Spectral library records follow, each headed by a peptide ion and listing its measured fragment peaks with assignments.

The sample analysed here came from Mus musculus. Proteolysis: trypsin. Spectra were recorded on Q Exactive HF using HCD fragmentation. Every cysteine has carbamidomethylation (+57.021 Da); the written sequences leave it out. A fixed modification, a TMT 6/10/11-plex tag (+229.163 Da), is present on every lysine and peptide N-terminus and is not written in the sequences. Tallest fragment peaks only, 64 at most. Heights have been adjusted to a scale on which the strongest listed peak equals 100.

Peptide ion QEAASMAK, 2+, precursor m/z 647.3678
110.072[19]
112.087[5]
113.071[4]
115.087[7]
116.071[4]
136.076[12]
158.092[9]
171.076[8]
173.150[12]
175.119[44]
176.160[7]
186.124[5]
186.153[7]
188.160[7]
207.891[5]
207.898[21]
207.905[5]
207.910[9]
207.915[7]
207.919[4]
229.167[4]
230.170[100] whole tag
242.114[12]
248.180[16]
259.140[5]
288.203[18]
301.207[6]
301.879[8]
301.890[13]
329.145[5]
330.234[10] a1
356.193[10]
358.228[16] b1
367.229[6]
376.275[34] y1
382.172[5]
399.198[45]
402.161[4]
415.250[8]
416.225[7]
433.297[7]
447.313[15] y2
459.277[6] a2
468.221[5]
487.271[15] b2
558.308[13] b3
573.363[6]
578.353[6] y3
601.387[6]
605.290[4]
617.300[9]
629.300[8]
629.346[37] b4
665.386[10] y4
666.321[43]
716.377[13] b5
736.424[7] y5
807.459[6] y6
847.415[4] b6
936.503[6] y7
1064.557[7]
1135.605[4]
1136.597[12]
1138.607[10]
Probability: 0.99